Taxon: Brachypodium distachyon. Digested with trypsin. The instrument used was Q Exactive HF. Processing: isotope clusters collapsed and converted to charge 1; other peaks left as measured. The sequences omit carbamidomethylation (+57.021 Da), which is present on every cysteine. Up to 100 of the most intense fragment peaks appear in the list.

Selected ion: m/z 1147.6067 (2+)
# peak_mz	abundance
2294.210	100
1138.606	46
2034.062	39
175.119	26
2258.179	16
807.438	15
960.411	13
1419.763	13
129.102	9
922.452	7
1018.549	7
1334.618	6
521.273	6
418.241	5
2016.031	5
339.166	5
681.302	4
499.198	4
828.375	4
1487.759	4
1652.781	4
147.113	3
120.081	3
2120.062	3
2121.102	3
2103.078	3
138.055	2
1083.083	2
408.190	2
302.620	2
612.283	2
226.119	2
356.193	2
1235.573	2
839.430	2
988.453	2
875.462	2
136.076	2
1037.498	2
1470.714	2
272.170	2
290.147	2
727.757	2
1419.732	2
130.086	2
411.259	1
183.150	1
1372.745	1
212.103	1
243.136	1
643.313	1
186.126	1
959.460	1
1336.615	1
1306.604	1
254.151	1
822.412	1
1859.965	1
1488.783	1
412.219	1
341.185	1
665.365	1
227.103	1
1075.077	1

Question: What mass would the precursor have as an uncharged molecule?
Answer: 2293.199 Da, the result of (m/z minus 1.00728) times 2.

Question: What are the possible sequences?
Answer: EITLGFVDLLRDDFIEKDR (confidence 99%)

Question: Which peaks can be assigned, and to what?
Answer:
120.08	immonium F
175.12	y1
243.14	b2
290.15	y2
418.24	y3
807.44	y6
875.46	b8
922.45	y7
1037.50	y8
1083.08	y18(2+)
1138.61	parent-H2O(2+)
1372.75	b12
1419.76	y11
1487.76	b13
1859.97	b16-NH3
2034.06	y17-H2O
2103.08	b18-NH3
2120.06	b18
2294.21	parent

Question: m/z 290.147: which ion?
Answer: For m/z 290.147, the assignment is y2: the last 2 residues (DR), charge 1+.

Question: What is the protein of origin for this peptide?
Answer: Ribulose bisphosphate carboxylase large chain (rbcL, B3TN59), residues 340 to 358 (shared; other genes: 2).

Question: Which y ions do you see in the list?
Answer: y1, y2, y3, y6, y7, y8, y11 and y18.